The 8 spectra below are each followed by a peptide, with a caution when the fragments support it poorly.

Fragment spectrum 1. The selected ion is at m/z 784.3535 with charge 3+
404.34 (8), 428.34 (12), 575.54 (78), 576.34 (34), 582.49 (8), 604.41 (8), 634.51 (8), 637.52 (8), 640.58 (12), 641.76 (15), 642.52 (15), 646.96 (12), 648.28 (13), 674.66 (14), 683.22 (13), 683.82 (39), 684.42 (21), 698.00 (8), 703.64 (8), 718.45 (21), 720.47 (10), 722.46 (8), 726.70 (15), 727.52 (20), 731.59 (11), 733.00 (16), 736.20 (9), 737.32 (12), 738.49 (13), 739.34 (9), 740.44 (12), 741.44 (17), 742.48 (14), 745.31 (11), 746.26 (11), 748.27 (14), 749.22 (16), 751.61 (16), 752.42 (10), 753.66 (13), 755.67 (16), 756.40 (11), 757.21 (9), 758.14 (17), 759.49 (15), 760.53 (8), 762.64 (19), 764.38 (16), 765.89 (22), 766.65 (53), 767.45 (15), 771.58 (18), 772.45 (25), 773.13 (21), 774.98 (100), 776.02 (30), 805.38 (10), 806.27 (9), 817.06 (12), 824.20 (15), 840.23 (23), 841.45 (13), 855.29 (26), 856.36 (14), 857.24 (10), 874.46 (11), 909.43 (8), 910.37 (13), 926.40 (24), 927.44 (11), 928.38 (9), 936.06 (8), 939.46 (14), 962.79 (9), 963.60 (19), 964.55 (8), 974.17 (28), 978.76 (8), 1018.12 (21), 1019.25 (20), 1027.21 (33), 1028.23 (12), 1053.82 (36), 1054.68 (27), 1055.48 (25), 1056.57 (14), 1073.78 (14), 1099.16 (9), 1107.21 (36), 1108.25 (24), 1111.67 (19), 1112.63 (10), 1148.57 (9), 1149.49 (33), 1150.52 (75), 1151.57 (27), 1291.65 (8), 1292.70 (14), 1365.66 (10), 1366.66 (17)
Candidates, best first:
- HC[Carbamidomethyl]QSEVVVENLEAHNAEC[Carbamidomethyl]PK picked at isotope +1 (prob. 0.80)
- HC[Carbamidomethyl]QSEVVVENLEAHN[Deamidated]AEC[Carbamidomethyl]PK (prob. 0.05)
A deamidated peptide is hard to tell from a heavier isotope of the unmodified one.
Marked peaks, assuming the first:
y3 404.34
y5 604.41
y6 718.45
y7 855.29
y8 926.40
y11^2+ 641.76
y14^2+ 805.38
y18^2+ 1027.21
y19^2+ 1107.21
b7 840.23
b8 939.46
b11^2+ 648.28
b13^2+ 748.27
b14^2+ 817.06
b17^2+ 974.17
b18^2+ 1053.82
y7^2+ or y11^3+ 428.34
y7 isotope 856.36
y8 isotope 927.44

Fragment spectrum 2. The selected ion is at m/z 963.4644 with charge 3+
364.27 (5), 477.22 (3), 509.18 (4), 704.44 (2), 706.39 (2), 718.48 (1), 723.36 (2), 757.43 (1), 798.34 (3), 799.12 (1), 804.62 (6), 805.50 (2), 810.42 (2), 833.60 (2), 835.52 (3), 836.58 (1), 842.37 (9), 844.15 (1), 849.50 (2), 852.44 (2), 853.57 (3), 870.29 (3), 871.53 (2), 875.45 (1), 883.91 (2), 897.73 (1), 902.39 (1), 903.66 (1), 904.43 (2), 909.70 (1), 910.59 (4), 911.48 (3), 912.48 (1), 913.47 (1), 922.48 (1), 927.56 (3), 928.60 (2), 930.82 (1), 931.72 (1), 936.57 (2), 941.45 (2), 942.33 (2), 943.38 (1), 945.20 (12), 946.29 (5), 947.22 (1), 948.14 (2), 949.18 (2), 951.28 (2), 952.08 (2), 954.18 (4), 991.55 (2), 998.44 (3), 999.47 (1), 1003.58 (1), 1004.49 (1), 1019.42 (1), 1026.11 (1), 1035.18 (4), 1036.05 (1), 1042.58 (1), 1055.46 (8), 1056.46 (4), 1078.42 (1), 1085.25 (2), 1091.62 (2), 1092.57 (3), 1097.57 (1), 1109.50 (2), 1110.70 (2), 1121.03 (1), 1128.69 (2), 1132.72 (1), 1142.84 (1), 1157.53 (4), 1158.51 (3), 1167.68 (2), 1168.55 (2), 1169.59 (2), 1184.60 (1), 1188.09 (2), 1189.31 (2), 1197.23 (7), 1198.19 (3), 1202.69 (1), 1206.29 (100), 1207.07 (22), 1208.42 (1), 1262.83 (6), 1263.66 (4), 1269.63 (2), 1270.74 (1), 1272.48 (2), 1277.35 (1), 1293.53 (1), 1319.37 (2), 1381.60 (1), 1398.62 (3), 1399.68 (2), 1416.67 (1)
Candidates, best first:
- SYIIPGSTPGHDNVDQNTWVTIETDK picked at isotope +1 (prob. 0.90)
- SYIIPGSTPGHDNVDQN[Deamidated]TWVTIETDK (prob. 0.05)
A deamidated peptide is hard to tell from a heavier isotope of the unmodified one.
Modifications: none | Elemental formula: C126H191N33O45 | Order not shown by the fragments: S1-I3, G6-T8, P9-V20, T21-K26
Marked peaks, assuming the first:
y18^2+ 1035.18
y21^2+ 1157.53
y22^2+ 1206.29
y23^2+ 1262.83
y23^3+ 842.37
b3 364.27
b4 477.22
b20^2+ 1091.62

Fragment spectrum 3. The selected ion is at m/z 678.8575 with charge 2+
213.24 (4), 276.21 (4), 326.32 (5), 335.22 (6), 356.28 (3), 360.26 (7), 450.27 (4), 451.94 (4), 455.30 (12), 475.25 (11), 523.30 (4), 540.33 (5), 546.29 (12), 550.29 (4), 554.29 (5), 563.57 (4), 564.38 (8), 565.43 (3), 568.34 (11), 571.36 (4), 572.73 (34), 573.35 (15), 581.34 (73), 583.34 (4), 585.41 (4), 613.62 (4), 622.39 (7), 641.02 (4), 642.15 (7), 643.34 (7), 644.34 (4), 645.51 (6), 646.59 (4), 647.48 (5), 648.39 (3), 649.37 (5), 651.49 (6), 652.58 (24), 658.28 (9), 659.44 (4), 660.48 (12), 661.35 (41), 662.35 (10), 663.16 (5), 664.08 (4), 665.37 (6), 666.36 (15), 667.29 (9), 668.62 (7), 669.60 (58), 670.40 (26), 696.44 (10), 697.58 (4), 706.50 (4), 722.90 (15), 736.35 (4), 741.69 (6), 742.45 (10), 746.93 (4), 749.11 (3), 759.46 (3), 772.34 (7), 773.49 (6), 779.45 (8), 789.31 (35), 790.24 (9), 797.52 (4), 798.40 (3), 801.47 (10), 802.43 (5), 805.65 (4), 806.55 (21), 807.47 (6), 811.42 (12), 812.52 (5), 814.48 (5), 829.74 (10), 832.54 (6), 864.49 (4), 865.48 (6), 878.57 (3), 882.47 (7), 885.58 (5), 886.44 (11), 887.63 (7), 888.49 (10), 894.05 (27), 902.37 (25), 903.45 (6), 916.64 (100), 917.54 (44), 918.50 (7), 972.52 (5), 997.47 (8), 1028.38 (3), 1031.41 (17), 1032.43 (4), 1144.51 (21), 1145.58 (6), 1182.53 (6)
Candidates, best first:
- IVLELQDADGQR (prob. 0.99)
Modifications: none | Elemental formula: C57H97N17O21 | Order not shown by the fragments: I1-V2, G10-Q11
Marked peaks:
y3 360.26
y4 475.25
y5 546.29
y6 661.35
y7 789.31
y8 902.37
y9 1031.41
y10 1144.51
y10^2+ 572.73
b2 213.24
b3 326.32
b4 455.30
b5 568.34
b6 696.44
b7 811.42
b8 882.47
b9 997.47
b11 1182.53
y6-H2O 643.34
y7-NH3 772.34
b5-H2O 550.29
b8-H2O 864.49
b8-NH3 865.48
a5 540.33
p-H2O^2+ 669.60
y6-H2O isotope 644.34
y6 isotope 662.35
b6 isotope 697.58
y7 isotope 790.24
b7 isotope 812.52
y8 isotope 903.45
y9 isotope 1032.43
y10 isotope 1145.58

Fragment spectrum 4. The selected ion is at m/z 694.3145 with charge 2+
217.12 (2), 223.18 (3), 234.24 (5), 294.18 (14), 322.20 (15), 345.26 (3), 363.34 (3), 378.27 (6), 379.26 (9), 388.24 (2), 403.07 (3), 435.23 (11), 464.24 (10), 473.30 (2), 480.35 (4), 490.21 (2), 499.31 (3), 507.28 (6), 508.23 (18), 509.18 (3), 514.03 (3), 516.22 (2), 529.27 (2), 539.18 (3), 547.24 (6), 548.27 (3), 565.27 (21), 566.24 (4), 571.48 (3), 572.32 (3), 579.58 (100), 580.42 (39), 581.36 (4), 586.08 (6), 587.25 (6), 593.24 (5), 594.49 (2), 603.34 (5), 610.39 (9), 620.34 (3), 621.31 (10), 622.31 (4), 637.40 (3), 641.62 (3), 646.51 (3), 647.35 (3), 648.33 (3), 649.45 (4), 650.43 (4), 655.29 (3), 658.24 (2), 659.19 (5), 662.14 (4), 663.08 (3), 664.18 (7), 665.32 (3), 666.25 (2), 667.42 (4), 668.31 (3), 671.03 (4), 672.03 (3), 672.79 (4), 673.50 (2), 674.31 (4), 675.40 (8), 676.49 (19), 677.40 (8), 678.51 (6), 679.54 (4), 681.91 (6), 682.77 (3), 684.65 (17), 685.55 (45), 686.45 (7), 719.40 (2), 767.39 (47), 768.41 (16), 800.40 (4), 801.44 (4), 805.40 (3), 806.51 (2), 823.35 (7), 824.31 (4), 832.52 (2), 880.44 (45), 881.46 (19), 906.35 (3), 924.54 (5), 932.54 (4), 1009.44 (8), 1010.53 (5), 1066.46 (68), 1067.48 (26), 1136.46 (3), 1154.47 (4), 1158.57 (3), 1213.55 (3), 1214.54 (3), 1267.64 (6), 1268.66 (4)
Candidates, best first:
- C[Propionamide]FGELAMTTESK (prob. 0.90)
Modifications: propionamide on C1 | Elemental formula: C58H94N14O21S2 | Order not shown by the fragments: C1-F2, A6-M7, S11-K12
Marked peaks:
y2 234.24
y3 363.34
y4 464.24
y5 565.27
y7 767.39
y8 880.44
y9 1009.44
y10 1066.46
b2 322.20
b3 379.26
b4 508.23
b5 621.31
b7 823.35
b8 924.54
b10 1154.47
y2-NH3 217.12
y5-H2O 547.24
b4-H2O 490.21
b5-H2O 603.34
b6-H2O 674.31
b7-H2O 805.40
b8-H2O 906.35
b10-H2O 1136.46
a2 294.18
a5 593.24
p-H2O^2+ 685.55
b4 isotope 509.18
y5 isotope 566.24
b5 isotope 622.31
y7 isotope 768.41
b7 isotope 824.31
y8 isotope 881.46
y9 isotope 1010.53
y10 isotope 1067.48

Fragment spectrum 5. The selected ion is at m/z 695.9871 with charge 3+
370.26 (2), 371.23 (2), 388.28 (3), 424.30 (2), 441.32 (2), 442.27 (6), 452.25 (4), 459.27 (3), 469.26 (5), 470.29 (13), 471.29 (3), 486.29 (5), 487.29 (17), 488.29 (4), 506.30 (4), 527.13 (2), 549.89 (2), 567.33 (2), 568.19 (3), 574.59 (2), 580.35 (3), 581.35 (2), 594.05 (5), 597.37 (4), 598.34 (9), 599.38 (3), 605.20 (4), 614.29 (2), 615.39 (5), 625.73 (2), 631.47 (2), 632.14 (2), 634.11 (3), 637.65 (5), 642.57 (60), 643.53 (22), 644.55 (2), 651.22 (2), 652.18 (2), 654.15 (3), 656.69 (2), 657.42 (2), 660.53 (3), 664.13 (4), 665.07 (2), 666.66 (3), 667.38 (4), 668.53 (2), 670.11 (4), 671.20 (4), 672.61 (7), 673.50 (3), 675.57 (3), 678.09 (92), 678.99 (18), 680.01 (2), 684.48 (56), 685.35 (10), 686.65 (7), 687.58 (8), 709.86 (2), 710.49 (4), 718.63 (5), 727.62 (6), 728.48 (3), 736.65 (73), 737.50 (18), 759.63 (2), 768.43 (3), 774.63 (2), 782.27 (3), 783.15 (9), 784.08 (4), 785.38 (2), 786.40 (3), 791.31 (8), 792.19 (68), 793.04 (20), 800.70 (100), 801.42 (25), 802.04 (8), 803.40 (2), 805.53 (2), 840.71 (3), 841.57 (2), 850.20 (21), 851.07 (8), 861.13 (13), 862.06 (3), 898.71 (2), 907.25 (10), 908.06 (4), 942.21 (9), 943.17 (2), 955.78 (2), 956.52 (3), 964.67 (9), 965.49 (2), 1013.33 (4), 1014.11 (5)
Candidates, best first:
- ASN[Deamidated]NVQSTPNSENHVGNSTK (prob. 0.40)
- ASNN[Deamidated]VQSTPNSENHVGNSTK (prob. 0.40)
- ASNNVQ[Deamidated]STPNSENHVGNSTK (prob. 0.10)
- ASNNVQSTPNSEN[Deamidated]HVGNSTK (prob. 0.05)
Too few site-determining ions to place the modification firmly.
Marked peaks, assuming the first:
y5 506.30
y12^2+ 642.57
y14^2+ 736.65
y15^2+ 800.70
y16^2+ 850.20
y17^2+ 907.25
y18^2+ 964.67
b4 388.28
b5 487.29
b6 615.39
b5-NH3 470.29
b6-NH3 598.34
b15^2+ or y15-H2O^2+ 791.31
b5-NH3 isotope 471.29
b6-NH3 isotope 599.38

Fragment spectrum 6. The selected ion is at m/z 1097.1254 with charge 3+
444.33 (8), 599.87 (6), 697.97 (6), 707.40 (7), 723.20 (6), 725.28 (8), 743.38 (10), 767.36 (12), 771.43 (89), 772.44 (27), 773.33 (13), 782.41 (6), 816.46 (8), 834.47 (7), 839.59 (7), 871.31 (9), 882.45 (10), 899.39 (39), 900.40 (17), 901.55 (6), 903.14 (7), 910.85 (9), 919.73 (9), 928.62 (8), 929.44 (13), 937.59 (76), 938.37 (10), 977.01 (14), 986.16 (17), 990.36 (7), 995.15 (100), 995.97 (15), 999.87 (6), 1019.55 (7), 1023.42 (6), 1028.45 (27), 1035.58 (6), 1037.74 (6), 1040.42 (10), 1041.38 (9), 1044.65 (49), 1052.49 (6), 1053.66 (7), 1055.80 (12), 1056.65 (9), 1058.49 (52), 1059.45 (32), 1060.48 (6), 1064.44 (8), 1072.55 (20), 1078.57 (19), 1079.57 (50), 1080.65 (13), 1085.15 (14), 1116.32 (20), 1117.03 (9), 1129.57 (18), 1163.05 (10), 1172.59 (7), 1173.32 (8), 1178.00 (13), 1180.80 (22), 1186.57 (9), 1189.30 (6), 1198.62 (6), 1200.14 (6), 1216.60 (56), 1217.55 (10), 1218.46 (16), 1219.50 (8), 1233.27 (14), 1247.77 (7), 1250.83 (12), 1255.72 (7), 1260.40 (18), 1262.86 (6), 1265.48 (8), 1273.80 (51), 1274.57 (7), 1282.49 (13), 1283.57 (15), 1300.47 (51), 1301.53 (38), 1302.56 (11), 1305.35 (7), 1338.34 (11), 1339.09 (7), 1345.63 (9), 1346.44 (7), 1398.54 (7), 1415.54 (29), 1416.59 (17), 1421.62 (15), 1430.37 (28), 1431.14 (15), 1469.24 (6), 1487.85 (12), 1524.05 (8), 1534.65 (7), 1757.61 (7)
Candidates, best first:
- EWNPSEDAENQDPN[Deamidated]ESTESTEQPTEEAPK (prob. 0.45)
- EWNPSEDAENQDPNESTESTEQPTEEAPK picked at isotope +1 (prob. 0.30)
- EWNPSEDAENQ[Deamidated]DPNESTESTEQPTEEAPK (prob. 0.05)
Marked peaks, assuming the first:
y4 444.33
y7 771.43
y8 899.39
y10 1129.57
y11 1216.60
y12 1345.63
y14^2+ 767.36
y17^2+ 937.59
y18^2+ 995.15
y23^2+ 1273.80
y27^2+ 1487.85
b6 743.38
b9 1058.49
b11 1300.47
b12 1415.54
y8-NH3 882.45
y11-H2O 1198.62
y26-H2O^2+ 1421.62
b6-H2O 725.28
b9-H2O 1040.42
b11-H2O 1282.49
b11-NH3 1283.57
b12-NH3 1398.54
y9 or b18-H2O^2+ 1028.45
y7 isotope 772.44
y8 isotope 900.40
y11 isotope 1217.55
b11 isotope 1301.53
y12 isotope 1346.44
b12 isotope 1416.59

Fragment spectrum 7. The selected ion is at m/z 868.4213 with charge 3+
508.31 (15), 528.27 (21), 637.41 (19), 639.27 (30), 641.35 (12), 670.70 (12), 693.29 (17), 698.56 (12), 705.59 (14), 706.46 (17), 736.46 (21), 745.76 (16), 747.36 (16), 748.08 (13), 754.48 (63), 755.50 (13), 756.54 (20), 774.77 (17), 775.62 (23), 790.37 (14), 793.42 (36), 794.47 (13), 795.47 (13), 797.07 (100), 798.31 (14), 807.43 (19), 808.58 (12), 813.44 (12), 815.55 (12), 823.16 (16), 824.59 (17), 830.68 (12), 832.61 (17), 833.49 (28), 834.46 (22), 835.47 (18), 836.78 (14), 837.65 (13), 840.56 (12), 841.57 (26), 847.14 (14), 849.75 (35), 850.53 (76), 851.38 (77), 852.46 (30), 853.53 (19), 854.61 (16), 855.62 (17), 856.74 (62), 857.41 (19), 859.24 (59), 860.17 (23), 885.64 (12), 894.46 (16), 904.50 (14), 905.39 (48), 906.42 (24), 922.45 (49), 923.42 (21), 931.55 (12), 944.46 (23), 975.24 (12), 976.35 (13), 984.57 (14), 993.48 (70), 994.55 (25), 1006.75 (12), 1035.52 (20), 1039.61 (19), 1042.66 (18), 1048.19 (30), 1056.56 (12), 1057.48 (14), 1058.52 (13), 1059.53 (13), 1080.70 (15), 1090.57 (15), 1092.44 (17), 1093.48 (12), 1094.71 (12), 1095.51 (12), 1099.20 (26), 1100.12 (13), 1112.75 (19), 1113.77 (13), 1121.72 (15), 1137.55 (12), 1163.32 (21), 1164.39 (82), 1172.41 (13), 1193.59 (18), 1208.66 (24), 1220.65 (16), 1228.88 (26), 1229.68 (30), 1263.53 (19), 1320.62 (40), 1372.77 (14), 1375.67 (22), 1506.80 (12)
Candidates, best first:
- YVVEGN[Deamidated]GNAPNFFTVADNGQTFLK (prob. 0.65)
- YVVEGNGN[Deamidated]APNFFTVADNGQTFLK (prob. 0.20)
- YVVEGNGNAPN[Deamidated]FFTVADNGQTFLK (prob. 0.10)
Too few site-determining ions to place the modification firmly.
Marked peaks, assuming the first:
y4 508.31
y6 693.29
y7 807.43
y8 922.45
y9 993.48
y10 1092.44
y11 1193.59
y15^2+ 849.75
y16^2+ 885.64
y21^2+ 1121.72
b9 905.39
b12 1263.53
b14^2+ 756.54
b21^2+ 1099.20
b15-H2O^2+ 797.07
b19^2+ or b10-H2O 984.57
y7 isotope 808.58
b9 isotope 906.42
y8 isotope 923.42
y9 isotope 994.55
y10 isotope 1093.48

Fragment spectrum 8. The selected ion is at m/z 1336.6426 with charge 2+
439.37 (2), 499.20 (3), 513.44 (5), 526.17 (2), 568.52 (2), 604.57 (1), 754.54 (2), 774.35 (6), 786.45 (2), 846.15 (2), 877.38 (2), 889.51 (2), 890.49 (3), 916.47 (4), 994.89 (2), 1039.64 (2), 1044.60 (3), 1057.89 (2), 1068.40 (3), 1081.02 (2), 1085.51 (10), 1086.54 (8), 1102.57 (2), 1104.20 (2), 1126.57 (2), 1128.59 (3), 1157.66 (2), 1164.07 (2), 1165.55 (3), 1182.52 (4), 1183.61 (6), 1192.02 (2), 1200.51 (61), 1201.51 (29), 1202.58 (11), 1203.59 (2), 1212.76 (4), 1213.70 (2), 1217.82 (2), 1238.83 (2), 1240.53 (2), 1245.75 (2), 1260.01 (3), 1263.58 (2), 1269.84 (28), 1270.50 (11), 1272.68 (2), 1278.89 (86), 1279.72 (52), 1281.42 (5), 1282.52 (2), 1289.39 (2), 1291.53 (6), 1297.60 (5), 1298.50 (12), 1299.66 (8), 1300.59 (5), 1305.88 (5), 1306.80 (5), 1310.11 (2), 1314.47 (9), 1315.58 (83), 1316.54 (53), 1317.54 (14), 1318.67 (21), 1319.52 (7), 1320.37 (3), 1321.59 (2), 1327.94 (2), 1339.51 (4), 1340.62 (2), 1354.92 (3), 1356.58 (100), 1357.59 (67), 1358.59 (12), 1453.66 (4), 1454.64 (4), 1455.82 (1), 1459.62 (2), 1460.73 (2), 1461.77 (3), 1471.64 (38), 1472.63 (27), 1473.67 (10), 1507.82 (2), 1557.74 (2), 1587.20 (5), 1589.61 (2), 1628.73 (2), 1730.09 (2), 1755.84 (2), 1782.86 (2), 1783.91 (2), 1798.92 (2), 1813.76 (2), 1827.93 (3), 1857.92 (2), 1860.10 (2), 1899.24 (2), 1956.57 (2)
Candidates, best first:
- DRPGQFIGTIDDGSPAQAAGLQEGDR picked at isotope +1 (prob. 0.90)
Modifications: none | Elemental formula: C111H175N35O42 | Order not shown by the fragments: R2-I7, G8-I10, G13-S14, P15-A16, G20-R26
Marked peaks:
y7 774.35
y9 916.47
y10 1044.60
y14 1356.58
y15 1471.64
y19 1857.92
y25^2+ 1278.89
b10 1085.51
b11 1200.51
b12 1315.58
b14 1459.62
b17 1755.84
y14-NH3 1339.51
y15-H2O 1453.66
y18-H2O 1782.86
y25-H2O^2+ 1269.84
b10-NH3 1068.40
b11-H2O 1182.52
b11-NH3 1183.61
b12-H2O 1297.60
b12-NH3 1298.50
a18 1798.92
b10 isotope 1086.54
b11 isotope 1201.51
b12 isotope 1316.54
y14-NH3 isotope 1340.62
y14 isotope 1357.59
b14 isotope 1460.73
y15 isotope 1472.63
y18-H2O isotope 1783.91

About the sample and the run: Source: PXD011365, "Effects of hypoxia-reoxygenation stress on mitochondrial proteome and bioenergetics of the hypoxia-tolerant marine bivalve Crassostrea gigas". Biological source: Magallana gigas. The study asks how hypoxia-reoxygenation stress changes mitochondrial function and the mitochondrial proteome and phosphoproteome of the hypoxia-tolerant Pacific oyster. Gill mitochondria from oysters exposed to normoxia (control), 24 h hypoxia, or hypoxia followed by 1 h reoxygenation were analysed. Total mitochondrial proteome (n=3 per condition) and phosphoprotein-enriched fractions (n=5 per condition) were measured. Peptides were produced with trypsin as the protease. Fragment tolerance: 0.5 m/z.